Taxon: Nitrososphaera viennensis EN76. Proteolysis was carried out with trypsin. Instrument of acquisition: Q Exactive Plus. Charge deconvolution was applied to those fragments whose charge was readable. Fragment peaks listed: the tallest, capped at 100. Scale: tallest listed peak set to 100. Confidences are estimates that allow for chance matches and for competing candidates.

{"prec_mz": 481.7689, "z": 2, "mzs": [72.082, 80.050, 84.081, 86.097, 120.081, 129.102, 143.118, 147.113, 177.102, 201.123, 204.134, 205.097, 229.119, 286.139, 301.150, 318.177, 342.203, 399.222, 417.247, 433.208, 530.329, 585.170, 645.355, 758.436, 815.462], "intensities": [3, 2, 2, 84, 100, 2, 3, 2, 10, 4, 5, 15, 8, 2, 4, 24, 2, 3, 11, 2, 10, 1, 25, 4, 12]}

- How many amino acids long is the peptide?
  A total of 9 residues.

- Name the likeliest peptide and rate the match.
  FGIDIVNGK
Estimated confidence: 99%

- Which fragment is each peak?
  147.113 -> y1+; 204.134 -> y2+; 417.247 -> y4+; 530.329 -> y5+; 758.436 -> y7+; 815.462 -> y8+; 205.097 -> b2+; 318.177 -> b3+; 433.208 -> b4+; 645.355 -> b6+; 129.102 -> y1-H2O+; 301.150 -> y3-NH3+; 177.102 -> a2+; 201.123 -> int(ID-CO); 229.119 -> int(ID); 286.139 -> int(GID); 342.203 -> int(IDI); 399.222 -> int(GIDI); 72.082 -> imm. V; 84.081 -> imm. K-NH3; 86.097 -> imm. L/I; 120.081 -> imm. F

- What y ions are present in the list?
  y1, y2, y4, y5, y7 and y8.